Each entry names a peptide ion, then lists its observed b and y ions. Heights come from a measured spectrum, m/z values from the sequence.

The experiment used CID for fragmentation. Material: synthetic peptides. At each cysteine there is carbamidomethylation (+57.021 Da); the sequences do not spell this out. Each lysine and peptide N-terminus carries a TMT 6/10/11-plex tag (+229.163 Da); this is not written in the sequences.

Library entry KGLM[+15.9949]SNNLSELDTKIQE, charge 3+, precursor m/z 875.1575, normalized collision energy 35
379.270 7 b3²⁺
389.203 4 y3
452.788 6 b4²⁺
496.304 2 b5²⁺
538.313 4 y7²⁺
553.326 7 b6²⁺
587.428 15 b1
602.835 6 y8²⁺
610.347 44 b7²⁺
644.450 7 b2
646.351 4 y9²⁺
666.889 78 b8²⁺
702.893 9 y10²⁺
710.405 48 b9²⁺
746.461 63 y4
757.534 17 b3
759.914 2 y11²⁺
774.926 56 b10²⁺
816.936 17 y12²⁺
831.468 41 b11²⁺
847.509 100 y5
860.452 4 y13²⁺
888.982 80 b12²⁺
904.569 7 b4
939.506 15 b13²⁺
962.536 76 y6
991.601 4 b5
1019.022 2 y16²⁺
1075.620 52 y7
1105.644 6 b6
1118.135 37 b14²⁺
1174.677 31 b15²⁺
1204.662 30 y8
1219.687 4 b7
1291.694 67 y9
1332.771 4 b8
1404.778 11 y10
1518.821 4 y11
1548.846 2 b10

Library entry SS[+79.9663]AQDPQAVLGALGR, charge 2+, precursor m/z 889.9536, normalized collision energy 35
317.202 2 b1
343.221 2 y7²⁺
345.224 1 y3
416.262 2 y4
473.283 9 y5
484.201 2 b2
491.296 1 y10²⁺
548.809 1 y11²⁺
555.238 2 b3
586.367 9 y6
612.838 2 y12²⁺
648.357 1 y13²⁺
683.296 9 b4
685.436 4 y7
731.856 4 y14²⁺
756.473 5 y8
798.323 44 b5
895.376 1 b6
981.584 100 y10
1023.435 3 b7
1094.472 2 b8
1096.611 8 y11
1193.540 3 b9
1224.670 4 y12
1295.707 8 y13
1306.624 5 b10
1434.683 2 b12
1547.767 1 b13
1604.788 2 b14

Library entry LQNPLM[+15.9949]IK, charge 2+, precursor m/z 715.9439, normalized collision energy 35
343.254 32 b1
376.276 41 y1
423.770 3 y5²⁺
471.313 37 b2
480.791 1 y6²⁺
489.360 25 y2
544.820 4 y7²⁺
585.356 100 b3
636.395 21 y3
682.409 7 b4
749.479 2 y4
795.493 15 b5
846.532 46 y5
942.528 12 b6
960.575 27 y6
1055.612 22 b7
1088.634 28 y7

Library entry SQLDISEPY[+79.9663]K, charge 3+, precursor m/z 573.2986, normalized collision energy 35
358.683 100 y3²⁺
376.276 7 y1
423.204 6 y4²⁺
466.720 4 y5²⁺
523.262 11 y6²⁺
558.345 18 b3
619.305 2 y2
673.372 13 b4
716.358 17 y3
786.456 7 b5
873.488 8 b6
1002.531 23 b7

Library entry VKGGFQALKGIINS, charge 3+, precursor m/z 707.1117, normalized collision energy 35
329.239 3 b1
343.752 3 b2²⁺
372.263 3 b3²⁺
400.773 9 b4²⁺
474.308 12 b5²⁺
538.337 55 b6²⁺
573.855 58 b7²⁺
586.864 100 y9²⁺
630.397 24 b8²⁺
686.497 18 b2
688.909 9 y11²⁺
800.539 3 b4
809.026 58 b9²⁺
837.537 27 b10²⁺
860.540 21 y6
894.079 55 b11²⁺
896.048 15 y13²⁺
947.608 3 b5
950.621 33 b12²⁺
973.624 24 y7
1044.661 9 y8
1075.666 3 b6
1146.703 3 b7
1259.788 6 b8

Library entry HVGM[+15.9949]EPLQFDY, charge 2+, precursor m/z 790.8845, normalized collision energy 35
297.108 1 y2
367.229 5 b1
400.202 2 b5²⁺
444.177 3 y3
448.729 7 b6²⁺
466.298 6 b2
505.271 8 b7²⁺
523.319 3 b3
569.300 63 b8²⁺
572.235 5 y4
642.834 44 b9²⁺
670.354 7 b4
685.319 4 y5
700.348 100 b10²⁺
799.397 21 b5
896.450 2 b6
911.415 2 y7
1009.534 24 b7
1058.450 2 y8
1115.471 3 y9
1137.592 15 b8
1214.540 1 y10